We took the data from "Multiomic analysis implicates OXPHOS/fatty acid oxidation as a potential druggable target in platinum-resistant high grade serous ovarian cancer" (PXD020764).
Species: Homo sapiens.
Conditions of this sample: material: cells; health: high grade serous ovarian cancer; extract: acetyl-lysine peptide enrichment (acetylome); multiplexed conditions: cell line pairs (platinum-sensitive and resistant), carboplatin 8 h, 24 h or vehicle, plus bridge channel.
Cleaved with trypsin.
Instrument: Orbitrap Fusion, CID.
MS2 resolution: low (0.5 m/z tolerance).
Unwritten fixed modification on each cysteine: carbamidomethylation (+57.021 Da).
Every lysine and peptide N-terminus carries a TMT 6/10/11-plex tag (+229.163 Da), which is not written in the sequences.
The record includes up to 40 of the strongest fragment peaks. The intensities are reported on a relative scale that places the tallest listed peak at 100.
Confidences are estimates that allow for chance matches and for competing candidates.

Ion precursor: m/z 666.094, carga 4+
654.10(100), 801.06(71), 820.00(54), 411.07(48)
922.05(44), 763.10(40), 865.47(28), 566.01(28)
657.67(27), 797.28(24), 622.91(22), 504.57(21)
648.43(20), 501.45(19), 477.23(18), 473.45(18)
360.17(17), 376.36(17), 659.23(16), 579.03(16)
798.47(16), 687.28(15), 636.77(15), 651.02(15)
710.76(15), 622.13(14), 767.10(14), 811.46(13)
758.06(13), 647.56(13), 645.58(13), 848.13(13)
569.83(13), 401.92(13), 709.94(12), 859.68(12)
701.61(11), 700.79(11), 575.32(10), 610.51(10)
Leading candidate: EYFGAFGEIENIELPMDTK
Probability: 0.90
Modifications: only the fixed ones; Bond coverage: 7 of 18; Source protein: Heterogeneous nuclear ribonucleoprotein D-like (HNRNPDL, O14979); Protein positions: 251-269; Residues whose order the peaks leave open: E1-A5, G7-I9, N11-L14, P15-D17
What each peak is:
654.10(100) unknown, 801.06(71) unknown, 820.00(54) unknown, 411.07(48) y5²⁺
922.05(44) unknown, 763.10(40) unknown, 865.47(28) unknown, 566.01(28) unknown
657.67(27) unknown, 797.28(24) b5, 622.91(22) unknown, 504.57(21) unknown
648.43(20) unknown, 501.45(19) unknown, 477.23(18) y2, 473.45(18) unknown
360.17(17) unknown, 376.36(17) y1, 659.23(16) unknown, 579.03(16) unknown
798.47(16) b5 isotope, 687.28(15) unknown, 636.77(15) unknown, 651.02(15) unknown
710.76(15) unknown, 622.13(14) b9²⁺, 767.10(14) unknown, 811.46(13) unknown
758.06(13) unknown, 647.56(13) unknown, 645.58(13) y9²⁺, 848.13(13) unknown
569.83(13) unknown, 401.92(13) unknown, 709.94(12) y10²⁺, 859.68(12) y13²⁺
701.61(11) unknown, 700.79(11) unknown, 575.32(10) unknown, 610.51(10) unknown